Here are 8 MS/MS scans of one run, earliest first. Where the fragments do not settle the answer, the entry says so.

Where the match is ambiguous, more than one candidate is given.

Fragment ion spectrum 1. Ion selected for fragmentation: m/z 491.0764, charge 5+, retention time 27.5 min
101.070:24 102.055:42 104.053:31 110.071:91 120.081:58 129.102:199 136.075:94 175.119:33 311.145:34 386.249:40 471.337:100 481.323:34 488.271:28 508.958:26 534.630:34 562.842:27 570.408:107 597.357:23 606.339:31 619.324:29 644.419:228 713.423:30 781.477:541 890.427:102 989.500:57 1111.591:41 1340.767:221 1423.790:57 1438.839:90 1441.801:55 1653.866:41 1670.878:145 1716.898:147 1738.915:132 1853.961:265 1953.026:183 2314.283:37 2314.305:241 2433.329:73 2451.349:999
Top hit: TRKIVDGRVVSETNDTRVLRH
ID confidence: 90%
Theoretical neutral mass: 2450.3466 Da
Precursor error: -0.4 ppm
Bonds covered: 8 of 20
Precursor neutral mass: 2450.346 Da
Ion assignments: precursor+ = 2451.349, y6+ = 781.477, y16+ = 1853.961, b12+ = 1340.767, y17+ = 1953.026, b15+ = 1670.878, y15+ = 1738.915, imm H = 110.071, b13-H2O+ = 1423.790, b13+ = 1441.801, imm E = 102.055, y9+ = 1111.591, b15-NH3+ = 1653.866, b3+ = 386.249, b4-H2O+ = 481.323, b6+ = 713.423, b10++ = 562.842, b11-H2O++ = 597.357

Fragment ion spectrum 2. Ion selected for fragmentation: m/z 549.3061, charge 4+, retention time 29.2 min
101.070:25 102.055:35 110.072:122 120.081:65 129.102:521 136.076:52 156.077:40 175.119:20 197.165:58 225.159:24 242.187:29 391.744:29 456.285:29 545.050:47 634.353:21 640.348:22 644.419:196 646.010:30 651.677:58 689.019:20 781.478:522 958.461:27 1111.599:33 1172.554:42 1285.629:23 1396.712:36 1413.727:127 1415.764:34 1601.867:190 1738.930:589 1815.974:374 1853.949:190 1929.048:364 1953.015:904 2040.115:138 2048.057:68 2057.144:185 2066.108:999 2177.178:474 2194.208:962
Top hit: KIVDGRVVSETNDTRVLRH
ID confidence: 90%
Theoretical neutral mass: 2193.1978 Da
Precursor error: -1.1 ppm
Bonds covered: 7 of 18
Precursor neutral mass: 2193.195 Da
Ion assignments: y18+ = 2066.108, precursor+ = 2194.208, y17+ = 1953.015, y15+ = 1738.930, y6+ = 781.478, y16+ = 1853.949, b13+ = 1413.727, imm H = 110.072, y17+++ = 651.677, precursor-NH3++++ = 545.050, y1+ = 156.077, b13-NH3+ = 1396.712, imm E = 102.055, y9+ = 1111.599, b4+ = 456.285, b2+ = 242.187, b2-NH3+ = 225.159

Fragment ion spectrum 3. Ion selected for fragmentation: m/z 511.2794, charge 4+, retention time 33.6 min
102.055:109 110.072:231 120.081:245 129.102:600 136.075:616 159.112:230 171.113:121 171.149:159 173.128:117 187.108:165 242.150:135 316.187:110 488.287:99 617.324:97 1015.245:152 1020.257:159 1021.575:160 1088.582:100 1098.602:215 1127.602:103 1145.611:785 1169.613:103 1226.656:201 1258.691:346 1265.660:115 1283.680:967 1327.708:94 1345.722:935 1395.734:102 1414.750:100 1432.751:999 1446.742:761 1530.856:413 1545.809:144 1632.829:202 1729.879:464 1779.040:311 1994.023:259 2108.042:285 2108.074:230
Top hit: LGAAPSVYGGAGGHGTRISVSK
ID confidence: 90%
Theoretical neutral mass: 2041.0705 Da
Precursor error: +8.8 ppm
Bonds covered: 8 of 21
Precursor neutral mass: 2041.088 Da
Ion assignments: y14+ = 1283.680, y15+ = 1446.742, imm Y = 136.075, y1-H2O+ = 129.102, imm H = 110.072, y11+ = 1098.602, y17+ = 1632.829, y13+ = 1226.656, y16+ = 1545.809, b3+ = 242.150, b2+ = 171.113, y14-H2O+ = 1265.660, y3-NH3+ = 316.187
Likely also present: VSSLGC[+57.0215]NTLRKPTV/3 at m/z 511.28, with b2+ = 187.108, y9+ = 1088.582, y10+ = 1145.611, y11+ = 1258.691, y12+ = 1345.722, b13+ = 1414.750, y13+ = 1432.751

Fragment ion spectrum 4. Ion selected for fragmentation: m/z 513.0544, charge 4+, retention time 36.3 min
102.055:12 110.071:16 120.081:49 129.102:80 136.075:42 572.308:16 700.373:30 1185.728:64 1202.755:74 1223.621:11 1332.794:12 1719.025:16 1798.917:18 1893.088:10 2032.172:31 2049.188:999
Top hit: SSRAGLQFPVGRVHRLLR
ID confidence: 60%
Precursor neutral mass: 2048.188 Da
Ion assignments: precursor+ = 2049.188, y10+ = 1202.755, y10-NH3+ = 1185.728, imm F = 120.081, b7+ = 700.373, imm H = 110.071, b6+ = 572.308, y15+ = 1719.025, y11-NH3+ = 1332.794

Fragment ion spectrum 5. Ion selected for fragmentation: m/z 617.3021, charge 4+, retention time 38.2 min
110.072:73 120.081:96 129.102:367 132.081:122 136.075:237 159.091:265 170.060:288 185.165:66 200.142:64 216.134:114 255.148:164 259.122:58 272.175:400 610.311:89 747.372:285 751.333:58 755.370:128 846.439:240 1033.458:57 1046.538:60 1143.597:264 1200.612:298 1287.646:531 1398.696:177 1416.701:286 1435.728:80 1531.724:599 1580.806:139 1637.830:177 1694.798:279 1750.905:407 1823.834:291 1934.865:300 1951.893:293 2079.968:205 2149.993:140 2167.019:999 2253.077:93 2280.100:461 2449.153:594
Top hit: WISKQEYDESGPSIVHRKC[+57.0215]F
ID confidence: 99%
Theoretical neutral mass: 2465.1798 Da
Precursor error: -0.2 ppm
Bonds covered: 15 of 19
Precursor neutral mass: 2465.179 Da
Ion assignments: y18+ = 2167.019, y13+ = 1531.724, y11+ = 1287.646, y19+ = 2280.100, a2+ = 272.175, y16-NH3+ = 1934.865, y10+ = 1200.612, y16+ = 1951.893, y15+ = 1823.834, y12+ = 1416.701, y5+ = 747.372, y14+ = 1694.798, imm W = 159.091, y9+ = 1143.597, y6+ = 846.439, imm Y = 136.075, y17+ = 2079.968, y12-H2O+ = 1398.696, y18-NH3+ = 2149.993, b6-NH3+ = 755.370, internal SK = 216.134, imm F = 120.081, y4+ = 610.311, imm H = 110.072, y8+ = 1046.538, b8-NH3+ = 1033.458

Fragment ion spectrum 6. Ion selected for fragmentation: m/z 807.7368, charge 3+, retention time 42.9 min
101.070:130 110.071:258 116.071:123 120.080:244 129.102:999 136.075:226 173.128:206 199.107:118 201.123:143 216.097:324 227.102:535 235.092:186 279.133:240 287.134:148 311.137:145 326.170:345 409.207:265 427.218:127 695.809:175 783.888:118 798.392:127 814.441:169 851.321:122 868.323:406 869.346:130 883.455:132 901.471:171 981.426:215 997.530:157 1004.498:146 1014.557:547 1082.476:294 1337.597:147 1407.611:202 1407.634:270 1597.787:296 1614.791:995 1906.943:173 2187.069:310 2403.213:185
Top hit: SIKTNAQTGLPEVTIGKC[+57.0215]SSNTD
ID confidence: 90%
Theoretical neutral mass: 2420.1853 Da
Precursor error: +1.3 ppm
Bonds covered: 6 of 22
Precursor neutral mass: 2420.189 Da
Ion assignments: b10+ = 1014.557, internal PEV = 326.170, y10+ = 1082.476, y13+ = 1407.634, y9+ = 981.426, a2+ = 173.128, y2+ = 235.092, y13-NH3++ = 695.809, b9+ = 901.471, b10-NH3+ = 997.530, internal TNA = 287.134, b2+ = 201.123, b9-H2O+ = 883.455, imm Q = 101.070, internal PEVT = 427.218, y8-NH3+ = 851.321

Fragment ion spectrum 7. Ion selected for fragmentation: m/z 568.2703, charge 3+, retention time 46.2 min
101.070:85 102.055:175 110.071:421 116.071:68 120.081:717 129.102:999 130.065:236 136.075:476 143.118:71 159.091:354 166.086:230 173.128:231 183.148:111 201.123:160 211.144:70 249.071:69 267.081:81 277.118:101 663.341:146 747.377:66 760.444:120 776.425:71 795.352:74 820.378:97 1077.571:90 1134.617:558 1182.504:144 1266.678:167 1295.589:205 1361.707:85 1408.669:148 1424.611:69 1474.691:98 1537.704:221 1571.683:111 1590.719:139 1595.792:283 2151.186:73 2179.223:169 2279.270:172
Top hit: IDSDHTDNQRILEF
ID confidence: 90%
Theoretical neutral mass: 1701.7958 Da
Precursor error: -4.0 ppm
Bonds covered: 6 of 13
Precursor neutral mass: 1701.789 Da
Ion assignments: imm F = 120.081, imm H = 110.071, y1+ = 166.086, b13+ = 1537.704, b11+ = 1295.589, imm E = 102.055, a2+ = 201.123, b12+ = 1408.669, b10+ = 1182.504, y13-H2O+ = 1571.683, y2-H2O+ = 277.118, y12+ = 1474.691, imm Q = 101.070, y13++ = 795.352

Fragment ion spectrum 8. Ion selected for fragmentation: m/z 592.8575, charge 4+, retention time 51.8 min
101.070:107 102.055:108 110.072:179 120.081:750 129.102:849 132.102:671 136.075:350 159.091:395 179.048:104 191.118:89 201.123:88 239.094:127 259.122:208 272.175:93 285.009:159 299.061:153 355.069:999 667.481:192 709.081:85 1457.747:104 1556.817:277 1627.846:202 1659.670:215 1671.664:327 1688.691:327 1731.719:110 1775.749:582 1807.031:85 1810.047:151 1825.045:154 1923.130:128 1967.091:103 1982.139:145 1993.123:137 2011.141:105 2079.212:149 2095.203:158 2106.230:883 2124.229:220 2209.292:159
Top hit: KIKIIAPPERKYSVWIGGSIL
ID confidence: 90%
Theoretical neutral mass: 2367.4042 Da
Precursor error: -1.4 ppm
Bonds covered: 5 of 20
Precursor neutral mass: 2367.401 Da
Ion assignments: b19-H2O+ = 2106.230, y1+ = 132.102, imm W = 159.091, imm Y = 136.075, b19+ = 2124.229, b6+ = 667.481, b15+ = 1810.047, y18-NH3+ = 1982.139, b16+ = 1923.130, imm E = 102.055

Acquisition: Biological source: Mus musculus. No enzymatic digestion preceded the measurement of these peptides. These spectra were measured on Q Exactive.